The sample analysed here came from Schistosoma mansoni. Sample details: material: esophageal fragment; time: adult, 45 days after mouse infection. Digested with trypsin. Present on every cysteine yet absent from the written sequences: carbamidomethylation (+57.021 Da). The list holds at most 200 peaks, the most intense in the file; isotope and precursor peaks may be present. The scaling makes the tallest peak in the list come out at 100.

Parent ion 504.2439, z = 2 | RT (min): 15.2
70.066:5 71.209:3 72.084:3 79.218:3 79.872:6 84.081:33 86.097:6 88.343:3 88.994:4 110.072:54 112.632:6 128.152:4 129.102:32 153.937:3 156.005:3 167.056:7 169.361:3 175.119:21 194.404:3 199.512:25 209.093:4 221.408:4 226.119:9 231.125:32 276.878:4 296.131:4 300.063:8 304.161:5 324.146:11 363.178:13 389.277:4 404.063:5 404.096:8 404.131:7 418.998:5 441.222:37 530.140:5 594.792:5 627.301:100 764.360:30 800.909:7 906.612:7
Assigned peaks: y1 +R = 175.119, y2 +E = 304.161, y3 +H = 441.222, y4 +W = 627.301, y5 +H = 764.360, b2-H2O = 226.119, b3-H2O = 363.178, int. HW = 324.146, immonium K-NH3 = 84.081, immonium H = 110.072
Best hit: DKHWHER (0.99)
Modifications: none
Molecular formula: C44H62N16O12
Calculated mass: 1006.4733 Da
Error: -0.1 ppm
Bonds covered: 5 of 6
Source protein: Putative four and A half lim domains (A0A3Q0KNU4)
Residues: 66-72
Protein's organism: Schistosoma mansoni
Measured neutral mass: 1006.473 Da
Order not fixed by the main ion series: D1-K2